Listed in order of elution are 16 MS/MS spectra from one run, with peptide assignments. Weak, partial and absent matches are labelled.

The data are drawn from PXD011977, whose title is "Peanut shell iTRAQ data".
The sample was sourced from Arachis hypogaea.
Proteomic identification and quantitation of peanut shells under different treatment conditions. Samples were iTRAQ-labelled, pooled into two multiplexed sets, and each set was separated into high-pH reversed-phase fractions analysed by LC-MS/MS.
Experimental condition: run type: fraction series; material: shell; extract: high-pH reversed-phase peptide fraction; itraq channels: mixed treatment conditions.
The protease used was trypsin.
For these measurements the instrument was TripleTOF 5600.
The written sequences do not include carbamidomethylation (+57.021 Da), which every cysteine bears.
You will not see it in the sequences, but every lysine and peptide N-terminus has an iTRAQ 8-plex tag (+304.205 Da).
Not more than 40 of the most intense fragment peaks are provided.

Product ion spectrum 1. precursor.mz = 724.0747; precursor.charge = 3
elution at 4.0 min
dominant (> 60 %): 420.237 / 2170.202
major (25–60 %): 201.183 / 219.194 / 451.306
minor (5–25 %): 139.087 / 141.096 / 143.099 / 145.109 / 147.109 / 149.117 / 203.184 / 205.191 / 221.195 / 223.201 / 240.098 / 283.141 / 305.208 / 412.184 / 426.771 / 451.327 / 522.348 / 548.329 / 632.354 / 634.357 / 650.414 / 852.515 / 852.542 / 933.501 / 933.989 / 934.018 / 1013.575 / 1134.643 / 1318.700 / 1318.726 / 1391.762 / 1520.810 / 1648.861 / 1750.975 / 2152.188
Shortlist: {"DKPGQEQEQAK": 0.99}
Ion assignments: 522.348 [y2], 650.414 [y3], 1318.700 [y9], 1750.975 [y10], 420.237 [b1], 852.542 [b2], 426.771 [b2²⁺], 1134.643 [b5], 632.354 [b6²⁺], 1391.762 [b7], 1520.810 [b8], 1648.861 [b9], 2170.202 [p], 283.141 [int. PGQ], 305.208 [tag ion]

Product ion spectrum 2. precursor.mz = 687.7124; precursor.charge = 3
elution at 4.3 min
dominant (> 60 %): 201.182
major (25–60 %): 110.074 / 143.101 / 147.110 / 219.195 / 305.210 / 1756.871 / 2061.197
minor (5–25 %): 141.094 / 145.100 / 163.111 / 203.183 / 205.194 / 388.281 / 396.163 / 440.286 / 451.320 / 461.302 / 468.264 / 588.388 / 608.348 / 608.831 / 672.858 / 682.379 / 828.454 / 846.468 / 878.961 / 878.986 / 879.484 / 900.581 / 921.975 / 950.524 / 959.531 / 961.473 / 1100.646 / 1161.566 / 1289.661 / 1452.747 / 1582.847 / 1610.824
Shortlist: {"YKAEDEEHK": 0.99}
Ion assignments: 451.320 [y1], 588.388 [y2], 846.468 [y4], 961.473 [y5], 1161.566 [y7], 900.581 [b2], 1100.646 [b4], 608.348 [b5²⁺], 672.858 [b6²⁺], 1610.824 [b8], 828.454 [y4-H2O], 440.286 [a1], 110.074 [imm. H]

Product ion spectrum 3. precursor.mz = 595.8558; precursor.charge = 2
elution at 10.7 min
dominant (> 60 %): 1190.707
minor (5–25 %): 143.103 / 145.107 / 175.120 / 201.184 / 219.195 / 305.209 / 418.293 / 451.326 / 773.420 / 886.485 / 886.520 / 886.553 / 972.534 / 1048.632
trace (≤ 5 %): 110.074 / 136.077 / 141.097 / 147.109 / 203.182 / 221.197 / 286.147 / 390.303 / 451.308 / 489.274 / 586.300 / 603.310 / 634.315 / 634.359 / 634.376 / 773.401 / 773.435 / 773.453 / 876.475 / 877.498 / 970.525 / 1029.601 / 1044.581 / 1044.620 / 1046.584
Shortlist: {"IGINSVQR": 0.90}
Ion assignments: 175.120 [y1], 489.274 [y4], 603.310 [y5], 773.420 [y7], 418.293 [b1], 286.147 [y2-NH3], 1190.707 [p], 305.209 [tag ion]

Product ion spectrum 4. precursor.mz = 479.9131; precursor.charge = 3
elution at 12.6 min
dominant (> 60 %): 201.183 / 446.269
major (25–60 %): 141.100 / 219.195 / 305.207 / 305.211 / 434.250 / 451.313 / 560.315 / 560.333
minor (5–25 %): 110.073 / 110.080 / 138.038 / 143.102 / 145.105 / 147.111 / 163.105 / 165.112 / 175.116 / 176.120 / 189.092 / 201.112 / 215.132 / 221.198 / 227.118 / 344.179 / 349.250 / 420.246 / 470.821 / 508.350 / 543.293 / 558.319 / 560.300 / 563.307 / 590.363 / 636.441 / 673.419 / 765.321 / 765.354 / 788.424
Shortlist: {"EESDLNSALR": 0.99}
Ion assignments: 175.116 [y1], 446.269 [y4], 560.315 [y5], 788.424 [y7], 434.250 [b1], 563.307 [b2], 765.354 [b4], 543.293 [y5-NH3], 305.211 [tag ion]

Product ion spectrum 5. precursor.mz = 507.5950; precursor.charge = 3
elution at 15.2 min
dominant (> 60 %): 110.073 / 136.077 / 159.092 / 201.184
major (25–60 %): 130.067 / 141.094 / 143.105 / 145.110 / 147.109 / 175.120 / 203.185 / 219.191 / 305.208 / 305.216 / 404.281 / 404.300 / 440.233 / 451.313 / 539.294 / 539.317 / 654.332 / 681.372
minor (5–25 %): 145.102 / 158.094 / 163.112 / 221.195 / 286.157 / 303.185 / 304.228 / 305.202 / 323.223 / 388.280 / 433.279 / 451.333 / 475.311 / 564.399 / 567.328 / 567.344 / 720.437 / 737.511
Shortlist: {"VYNWDVHQR": 0.99}
Ion assignments: 175.120 [y1], 440.233 [y3], 654.332 [y5], 404.281 [b1], 567.344 [b2], 158.094 [y1-NH3], 110.073 [imm. H], 136.077 [imm. Y], 159.092 [imm. W]

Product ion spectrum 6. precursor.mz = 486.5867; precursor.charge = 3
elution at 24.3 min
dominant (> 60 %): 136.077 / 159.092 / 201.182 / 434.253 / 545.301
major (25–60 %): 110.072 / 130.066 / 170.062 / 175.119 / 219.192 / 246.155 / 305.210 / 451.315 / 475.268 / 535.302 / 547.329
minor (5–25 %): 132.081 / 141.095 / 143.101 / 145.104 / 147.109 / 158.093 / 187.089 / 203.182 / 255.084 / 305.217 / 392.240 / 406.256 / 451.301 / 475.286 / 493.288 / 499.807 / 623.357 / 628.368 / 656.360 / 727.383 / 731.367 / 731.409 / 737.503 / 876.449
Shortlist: {"STYAWGLEAR": 0.99}
Ion assignments: 175.119 [y1], 246.155 [y2], 545.301 [y5], 731.367 [y6], 392.240 [b1], 493.288 [b2], 656.360 [b3], 727.383 [b4], 158.093 [y1-NH3], 475.286 [b2-H2O], 628.368 [a3], 136.077 [imm. Y], 159.092 [imm. W], 305.210 [tag ion]

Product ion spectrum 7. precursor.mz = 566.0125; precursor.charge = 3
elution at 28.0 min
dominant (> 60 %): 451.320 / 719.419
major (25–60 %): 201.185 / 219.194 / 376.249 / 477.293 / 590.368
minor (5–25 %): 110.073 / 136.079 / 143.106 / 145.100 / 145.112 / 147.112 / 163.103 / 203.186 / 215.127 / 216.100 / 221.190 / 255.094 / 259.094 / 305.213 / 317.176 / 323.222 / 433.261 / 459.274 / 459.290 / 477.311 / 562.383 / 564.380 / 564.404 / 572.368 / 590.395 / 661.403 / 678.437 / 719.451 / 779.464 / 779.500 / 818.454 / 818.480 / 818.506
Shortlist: {"ATIEVVTNLK": 0.99}
Ion assignments: 451.320 [y1], 564.404 [y2], 678.437 [y3], 779.500 [y4], 376.249 [b1], 477.293 [b2], 590.368 [b3], 719.419 [b4], 818.480 [b5], 661.403 [y3-NH3], 459.290 [b2-H2O], 572.368 [b3-H2O], 562.383 [a3], 305.213 [tag ion]

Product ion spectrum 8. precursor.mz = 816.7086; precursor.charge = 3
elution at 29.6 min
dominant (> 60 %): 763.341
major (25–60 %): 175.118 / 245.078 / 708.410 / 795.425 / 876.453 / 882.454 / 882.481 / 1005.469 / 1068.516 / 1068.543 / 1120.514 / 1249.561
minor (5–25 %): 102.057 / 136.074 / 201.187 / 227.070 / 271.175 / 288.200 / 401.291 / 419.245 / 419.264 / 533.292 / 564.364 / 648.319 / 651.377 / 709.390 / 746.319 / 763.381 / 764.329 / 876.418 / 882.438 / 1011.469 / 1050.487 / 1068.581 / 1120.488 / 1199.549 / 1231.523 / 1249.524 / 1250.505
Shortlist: {"NNDDLEDEMGESSGSYIIR": 0.99}
Ion assignments: 175.118 [y1], 288.200 [y2], 401.291 [y3], 651.377 [y5], 708.410 [y6], 795.425 [y7], 882.481 [y8], 1068.543 [y10], 1199.549 [y11], 419.264 [b1], 533.292 [b2], 648.319 [b3], 763.341 [b4], 876.453 [b5], 1005.469 [b6], 1120.514 [b7], 1249.561 [b8], 271.175 [y2-NH3], 746.319 [b4-NH3], 1231.523 [b8-H2O], 245.078 [int. ED], 136.074 [imm. Y]

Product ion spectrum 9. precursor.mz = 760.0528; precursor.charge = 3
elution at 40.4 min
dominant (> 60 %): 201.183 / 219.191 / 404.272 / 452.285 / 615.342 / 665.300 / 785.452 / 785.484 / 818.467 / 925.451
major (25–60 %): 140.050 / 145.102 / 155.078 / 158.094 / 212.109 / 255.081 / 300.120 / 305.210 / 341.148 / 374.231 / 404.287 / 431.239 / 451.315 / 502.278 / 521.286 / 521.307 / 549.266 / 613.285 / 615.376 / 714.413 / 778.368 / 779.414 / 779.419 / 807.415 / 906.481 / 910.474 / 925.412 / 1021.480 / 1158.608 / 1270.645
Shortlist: {"VWLDPNEVNEISMANSR": 0.90}
Ion assignments: 665.300 [y6], 1021.480 [y9], 404.287 [b1], 818.467 [b4], 1158.608 [b7], 158.094 [y1-NH3], 305.210 [tag ion]

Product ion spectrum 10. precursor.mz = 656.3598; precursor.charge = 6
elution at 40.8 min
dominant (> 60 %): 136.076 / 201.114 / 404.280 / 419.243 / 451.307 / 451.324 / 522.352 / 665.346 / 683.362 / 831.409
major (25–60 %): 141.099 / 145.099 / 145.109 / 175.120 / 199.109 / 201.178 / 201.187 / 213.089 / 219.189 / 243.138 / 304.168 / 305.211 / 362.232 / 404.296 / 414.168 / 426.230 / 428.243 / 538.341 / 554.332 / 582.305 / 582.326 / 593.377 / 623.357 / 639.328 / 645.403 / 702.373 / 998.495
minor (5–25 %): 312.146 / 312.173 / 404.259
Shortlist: {"GGYTISDNSTGNKPDVILIGTGSELEIAAK": 0.60}
Ion assignments: 451.324 [y1], 522.352 [y2], 362.232 [b1], 582.326 [b3], 683.362 [b4], 998.495 [b7], 665.346 [b4-H2O], 554.332 [a3], 136.076 [imm. Y], 305.211 [tag ion]

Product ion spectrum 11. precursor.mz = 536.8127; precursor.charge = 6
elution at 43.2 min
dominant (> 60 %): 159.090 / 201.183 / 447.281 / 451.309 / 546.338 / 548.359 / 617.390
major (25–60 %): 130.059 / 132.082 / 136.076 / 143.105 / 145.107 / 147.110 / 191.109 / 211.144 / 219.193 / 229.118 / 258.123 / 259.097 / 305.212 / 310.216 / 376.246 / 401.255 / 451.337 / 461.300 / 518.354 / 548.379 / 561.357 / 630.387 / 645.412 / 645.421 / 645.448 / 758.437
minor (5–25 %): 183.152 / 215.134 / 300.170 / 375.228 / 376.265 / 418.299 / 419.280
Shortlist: {"AAVAWEAGKPLVIEEVEVAPPK": 0.90}
Ion assignments: 451.309 [y1], 548.379 [y2], 645.421 [y3], 376.246 [b1], 447.281 [b2], 617.390 [b4], 518.354 [a3], 159.090 [imm. W], 305.212 [tag ion]

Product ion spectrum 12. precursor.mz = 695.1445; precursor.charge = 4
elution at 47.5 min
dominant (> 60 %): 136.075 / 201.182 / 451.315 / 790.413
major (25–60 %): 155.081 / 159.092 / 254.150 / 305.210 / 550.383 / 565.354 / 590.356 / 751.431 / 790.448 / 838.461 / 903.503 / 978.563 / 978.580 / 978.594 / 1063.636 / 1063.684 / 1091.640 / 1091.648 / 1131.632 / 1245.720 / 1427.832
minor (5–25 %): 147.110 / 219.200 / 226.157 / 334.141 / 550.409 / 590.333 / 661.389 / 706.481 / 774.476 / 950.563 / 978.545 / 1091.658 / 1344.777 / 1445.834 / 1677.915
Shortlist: {"RAELFGIPGVTYSFTQGVVK": 0.99}
Ion assignments: 451.315 [y1], 550.383 [y2], 706.481 [y4], 661.389 [b3], 774.476 [b4], 978.563 [b6], 1091.648 [b7], 1245.720 [b9], 1344.777 [b10], 1445.834 [b11], 1427.832 [b11-H2O], 1677.915 [b13-H2O], 950.563 [a6], 254.150 [int. PGV], 136.075 [imm. Y], 305.210 [tag ion]

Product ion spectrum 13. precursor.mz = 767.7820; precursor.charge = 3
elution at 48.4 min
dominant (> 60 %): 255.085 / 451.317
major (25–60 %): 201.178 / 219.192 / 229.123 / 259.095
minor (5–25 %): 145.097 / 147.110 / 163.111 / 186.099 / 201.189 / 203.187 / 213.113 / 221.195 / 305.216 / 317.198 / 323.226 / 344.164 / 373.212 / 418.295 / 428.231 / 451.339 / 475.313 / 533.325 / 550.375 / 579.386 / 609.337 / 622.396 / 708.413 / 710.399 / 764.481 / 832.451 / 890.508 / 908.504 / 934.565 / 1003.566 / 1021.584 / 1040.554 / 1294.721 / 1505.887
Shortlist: {"GLFGQTITGTVVLMQK": 0.90}
Ion assignments: 451.317 [y1], 579.386 [y2], 710.399 [y3], 475.313 [b2], 622.396 [b3], 908.504 [b6], 1021.584 [b7], 890.508 [b6-H2O], 1003.566 [b7-H2O]

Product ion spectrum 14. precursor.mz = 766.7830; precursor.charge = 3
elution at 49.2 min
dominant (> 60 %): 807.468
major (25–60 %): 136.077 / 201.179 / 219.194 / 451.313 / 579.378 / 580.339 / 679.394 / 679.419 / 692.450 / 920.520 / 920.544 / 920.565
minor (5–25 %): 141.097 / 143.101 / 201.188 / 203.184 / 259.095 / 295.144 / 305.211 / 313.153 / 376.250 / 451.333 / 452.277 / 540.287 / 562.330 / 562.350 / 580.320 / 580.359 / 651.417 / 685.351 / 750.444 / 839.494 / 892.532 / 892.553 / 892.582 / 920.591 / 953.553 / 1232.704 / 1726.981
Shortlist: {"FQVAGLPTNINFLQK": 0.99}
Ion assignments: 451.313 [y1], 579.378 [y2], 692.450 [y3], 953.553 [y5], 452.277 [b1], 580.339 [b2], 679.419 [b3], 750.444 [b4], 807.468 [b5], 920.544 [b6], 1232.704 [b9], 562.350 [y2-NH3], 562.330 [b2-H2O], 651.417 [a3], 892.553 [a6], 313.153 [int. PTN], 305.211 [tag ion]

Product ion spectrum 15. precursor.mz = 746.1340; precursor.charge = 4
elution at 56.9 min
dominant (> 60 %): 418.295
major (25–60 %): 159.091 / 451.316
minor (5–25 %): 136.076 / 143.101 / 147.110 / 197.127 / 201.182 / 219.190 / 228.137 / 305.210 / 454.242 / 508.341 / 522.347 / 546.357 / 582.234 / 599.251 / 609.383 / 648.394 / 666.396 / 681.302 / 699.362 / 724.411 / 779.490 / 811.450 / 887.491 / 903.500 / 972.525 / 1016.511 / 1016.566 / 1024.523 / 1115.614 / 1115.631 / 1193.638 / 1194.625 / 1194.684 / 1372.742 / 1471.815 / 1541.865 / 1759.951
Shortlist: {"LQLDESSPFVDLTDMVYSDAK": 0.90}
Ion assignments: 451.316 [y1], 522.347 [y2], 724.411 [y4], 887.491 [y5], 418.295 [b1], 546.357 [b2], 903.500 [b5], 972.525 [b6-H2O], 136.076 [imm. Y], 305.210 [tag ion]

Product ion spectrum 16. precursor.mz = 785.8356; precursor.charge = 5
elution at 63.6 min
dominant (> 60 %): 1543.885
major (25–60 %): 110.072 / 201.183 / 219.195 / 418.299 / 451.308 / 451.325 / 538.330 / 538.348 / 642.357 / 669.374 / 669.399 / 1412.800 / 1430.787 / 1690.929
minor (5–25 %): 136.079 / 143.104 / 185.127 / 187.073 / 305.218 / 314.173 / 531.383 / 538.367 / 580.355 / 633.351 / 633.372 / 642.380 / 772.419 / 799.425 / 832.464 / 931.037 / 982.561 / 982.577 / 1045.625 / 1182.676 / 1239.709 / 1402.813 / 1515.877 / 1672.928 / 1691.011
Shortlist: {"LIGGTLADHTFLFLGAGEAGTGIAELIALEMSK": 0.90}
Ion assignments: 451.325 [y1], 538.348 [y2], 669.399 [y3], 982.561 [y6], 669.374 [y9²⁺], 418.299 [b1], 531.383 [b2], 1045.625 [b8], 1182.676 [b9], 642.357 [b10²⁺], 1430.787 [b11], 1543.885 [b12], 1690.929 [b13], 931.037 [b15²⁺], 633.351 [b10-H2O²⁺], 1412.800 [b11-H2O], 1672.928 [b13-H2O], 1402.813 [a11], 187.073 [int. AD], 314.173 [int. IAE], 110.072 [imm. H]